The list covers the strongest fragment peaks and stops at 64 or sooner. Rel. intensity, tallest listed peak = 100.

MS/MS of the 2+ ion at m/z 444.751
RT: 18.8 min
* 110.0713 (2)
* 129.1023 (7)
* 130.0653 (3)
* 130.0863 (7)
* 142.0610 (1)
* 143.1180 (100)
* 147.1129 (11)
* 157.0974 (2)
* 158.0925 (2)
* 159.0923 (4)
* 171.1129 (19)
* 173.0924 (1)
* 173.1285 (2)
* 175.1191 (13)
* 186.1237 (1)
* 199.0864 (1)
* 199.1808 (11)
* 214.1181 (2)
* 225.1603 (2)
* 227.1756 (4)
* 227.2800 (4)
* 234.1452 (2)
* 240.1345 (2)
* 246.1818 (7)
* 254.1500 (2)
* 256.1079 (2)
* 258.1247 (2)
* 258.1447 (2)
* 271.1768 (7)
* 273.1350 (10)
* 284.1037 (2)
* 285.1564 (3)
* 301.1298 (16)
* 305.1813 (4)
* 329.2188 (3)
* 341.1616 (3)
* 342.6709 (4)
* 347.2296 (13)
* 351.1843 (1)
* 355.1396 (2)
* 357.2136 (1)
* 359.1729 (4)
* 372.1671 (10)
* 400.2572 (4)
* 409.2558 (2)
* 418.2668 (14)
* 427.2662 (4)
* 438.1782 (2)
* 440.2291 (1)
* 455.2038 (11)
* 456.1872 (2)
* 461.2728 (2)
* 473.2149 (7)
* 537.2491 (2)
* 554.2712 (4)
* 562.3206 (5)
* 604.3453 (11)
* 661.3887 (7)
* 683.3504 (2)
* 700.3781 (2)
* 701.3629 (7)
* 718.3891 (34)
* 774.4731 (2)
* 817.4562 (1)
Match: AVNWATVK (prob. 0.99)
Formula: C41H65N11O11; Theoretical neutral mass: 887.4865 Da; Matched intensity: 71%; Cleavages seen: 7 of 7; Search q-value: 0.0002; Measured neutral mass: 887.487 Da; Peptide ends: one end was not made by the enzyme; Residues whose order the peaks leave open: none
Ions assigned: {"143.1180": "a2", "718.3891": "y6", "171.1129": "b2", "301.1298": "int. NW", "418.2668": "y4", "347.2296": "y3", "147.1129": "y1", "604.3453": "y5", "273.1350": "int. NW-CO", "372.1671": "int. NWA", "701.3629": "y6-NH3", "129.1023": "y1-H2O", "473.2149": "int. NWAT", "130.0863": "y1-NH3", "246.1818": "y2", "359.1729": "int. WAT", "159.0923": "immonium W", "400.2572": "y4-H2O", "341.1616": "int. WAT-H2O", "329.2188": "y3-H2O", "285.1564": "b3", "700.3781": "y6-H2O", "214.1181": "int. VN", "258.1247": "int. WA", "173.0924": "int. AT", "817.4562": "y7", "351.1843": "y6-NH3^2", "186.1237": "int. VN-CO"}

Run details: Proteolysis was carried out with trypsin. Dissociation method: HCD.